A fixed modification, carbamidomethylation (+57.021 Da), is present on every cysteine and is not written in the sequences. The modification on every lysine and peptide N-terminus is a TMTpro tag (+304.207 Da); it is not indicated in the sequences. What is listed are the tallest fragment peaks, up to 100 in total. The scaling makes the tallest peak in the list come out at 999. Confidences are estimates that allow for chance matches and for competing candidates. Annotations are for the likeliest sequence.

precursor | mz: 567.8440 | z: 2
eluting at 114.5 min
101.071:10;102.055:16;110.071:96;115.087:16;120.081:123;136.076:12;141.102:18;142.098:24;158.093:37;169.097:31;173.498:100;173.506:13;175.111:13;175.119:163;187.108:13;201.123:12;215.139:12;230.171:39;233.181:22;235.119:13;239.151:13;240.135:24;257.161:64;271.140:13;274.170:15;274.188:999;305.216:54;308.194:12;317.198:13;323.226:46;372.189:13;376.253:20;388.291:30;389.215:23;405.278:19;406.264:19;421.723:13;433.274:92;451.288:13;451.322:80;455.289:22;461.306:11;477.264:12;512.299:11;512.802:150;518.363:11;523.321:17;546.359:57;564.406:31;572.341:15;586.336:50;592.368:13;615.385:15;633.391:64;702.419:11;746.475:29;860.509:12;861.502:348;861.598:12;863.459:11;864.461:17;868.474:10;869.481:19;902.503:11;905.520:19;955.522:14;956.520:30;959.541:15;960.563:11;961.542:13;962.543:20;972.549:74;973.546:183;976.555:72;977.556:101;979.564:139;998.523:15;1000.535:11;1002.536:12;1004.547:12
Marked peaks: 175.119 [y1+ +R], 274.188 [y2+ +V], 389.215 [y3+ +D], 702.419 [y6+ +LSL], 433.274 [b1+ +Q], 546.359 [b2+ +L], 633.391 [b3+ +S], 746.475 [b4+ +L], 861.502 [b5+ +D], 960.563 [b6+ +V], 158.093 [y1-NH3+], 257.161 [y2-NH3+], 372.189 [y3-NH3+], 615.385 [b3-H2O+], 405.278 [a1+], 518.363 [a2+], 201.123 [internal LS], 101.071 [imm. Q], 305.216 [cleaved tag]
Call: QLSLDVR
Match confidence: 0.99
Mods: only the fixed ones
Chemical formula: C43[13C]7H88N12[15N]2O15
Calculated monoisotopic mass: 1133.6729 Da
Error: +0.5 ppm
Backbone bonds with an ion: 6 of 6
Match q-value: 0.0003
Measured neutral mass: 1133.673 Da

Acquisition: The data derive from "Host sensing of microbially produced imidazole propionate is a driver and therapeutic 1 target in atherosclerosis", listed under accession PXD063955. The sample was prepared from Mus musculus. Enzyme used for proteolysis: trypsin. Spectra from Orbitrap Fusion, fragmentation method HCD.